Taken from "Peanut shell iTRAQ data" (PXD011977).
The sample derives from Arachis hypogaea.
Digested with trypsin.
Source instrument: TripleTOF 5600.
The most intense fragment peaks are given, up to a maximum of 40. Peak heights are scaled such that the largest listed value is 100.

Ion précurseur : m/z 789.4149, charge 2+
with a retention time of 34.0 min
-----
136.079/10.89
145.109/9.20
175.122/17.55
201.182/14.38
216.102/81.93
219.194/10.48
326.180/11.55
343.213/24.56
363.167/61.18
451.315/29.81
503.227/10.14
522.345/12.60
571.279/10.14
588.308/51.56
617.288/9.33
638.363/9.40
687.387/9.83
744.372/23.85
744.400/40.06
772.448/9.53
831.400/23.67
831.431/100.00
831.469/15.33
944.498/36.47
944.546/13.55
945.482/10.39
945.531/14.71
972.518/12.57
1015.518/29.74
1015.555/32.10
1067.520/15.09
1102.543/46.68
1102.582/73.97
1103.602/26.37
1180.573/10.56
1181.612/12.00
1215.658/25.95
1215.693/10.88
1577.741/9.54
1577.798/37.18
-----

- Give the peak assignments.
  {"175.122": "y1 +R", "343.213": "y3 +PA", "588.308": "y6 +GST", "687.387": "y7 +V", "744.400": "y8 +G", "831.431": "y9 +S", "944.498": "y10 +L", "1015.555": "y11 +A", "1102.582": "y12 +S", "1215.658": "y13 +L", "216.102": "b2 +TN", "363.167": "b3 +F", "326.180": "y3-NH3", "571.279": "y6-NH3", "617.288": "b6-NH3", "972.518": "b10-H2O"}

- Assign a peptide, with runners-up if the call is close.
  {"TNFLSALSGVGSTPAR": "almost certain, 99%"}

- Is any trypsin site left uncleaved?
  There are none.

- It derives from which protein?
  Pectin acetylesterase (Ahy_A01g003776, A0A445ETU5), residues 380 to 395.

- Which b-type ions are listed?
  b2 and b3.

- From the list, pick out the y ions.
  y1, y3, y6, y7, y8, y9, y10, y11, y12 and y13.